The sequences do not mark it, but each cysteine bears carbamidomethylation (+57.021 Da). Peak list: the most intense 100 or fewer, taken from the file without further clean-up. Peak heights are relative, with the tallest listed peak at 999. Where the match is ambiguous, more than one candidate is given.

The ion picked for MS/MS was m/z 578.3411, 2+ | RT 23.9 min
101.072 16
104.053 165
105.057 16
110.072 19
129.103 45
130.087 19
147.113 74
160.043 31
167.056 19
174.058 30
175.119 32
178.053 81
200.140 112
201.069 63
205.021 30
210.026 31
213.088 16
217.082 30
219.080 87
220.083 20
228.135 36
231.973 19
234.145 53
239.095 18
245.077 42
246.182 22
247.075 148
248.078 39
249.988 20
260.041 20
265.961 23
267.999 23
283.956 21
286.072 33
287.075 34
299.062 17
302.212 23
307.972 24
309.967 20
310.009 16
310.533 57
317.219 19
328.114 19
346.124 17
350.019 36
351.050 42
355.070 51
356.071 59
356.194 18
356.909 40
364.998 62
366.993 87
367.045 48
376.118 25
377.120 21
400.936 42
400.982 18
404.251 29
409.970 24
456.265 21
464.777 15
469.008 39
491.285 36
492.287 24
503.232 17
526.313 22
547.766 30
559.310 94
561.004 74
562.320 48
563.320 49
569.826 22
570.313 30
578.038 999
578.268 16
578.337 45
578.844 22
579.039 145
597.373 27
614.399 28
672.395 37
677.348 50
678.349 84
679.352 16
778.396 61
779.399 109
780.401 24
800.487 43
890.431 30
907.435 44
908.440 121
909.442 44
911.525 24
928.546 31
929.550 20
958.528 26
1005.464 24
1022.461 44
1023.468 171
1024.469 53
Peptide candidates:
1. NIQKLPVESK	confident
Chemical formula: C51H90N14O16
Cleavages seen: 6 of 9
Protein match: Proliferation marker protein Ki-67 (MKI67, P46013)
Species: Homo sapiens
Neutral mass: 1154.668 Da
Peak annotations: a2 200.140 | y5 559.310 | y1 147.113 | y2 234.145 | precursor++ 578.337 | y1-H2O 129.103 | y7 800.487 | y6 672.395 | b2 228.135 | y8 928.546 | b5 597.373 | y8-NH3 911.525 | precursor-NH3++ 569.826 | y8-NH3++ 456.265 | y8 M+1 929.550 | y1-NH3 130.087 | b3 356.194 | Q immonium 101.072 | y8++ 464.777
Likely co-fragmented peptide: MDETDASSAVK, 2+, precursor 577.26. Ions: y2 246.182 | b2 247.075 | y3 317.219 | b3 376.118 | y4 404.251 | y5 491.285 | y6 562.320 | y7 677.348 | y8 778.396 | y9 907.435 | y10 1022.461

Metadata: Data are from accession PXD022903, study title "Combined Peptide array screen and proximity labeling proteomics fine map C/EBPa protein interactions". The biological source of the sample is Homo sapiens. Sample details: strain: NB4; material: cells; genotype: BirA* ligase only (control); extract: neutravidin pulldown of biotinylated proteins; method: BioID, label-free DDA, Q Exactive HF-X. For digestion, trypsin was used. Ions fragmented via HCD.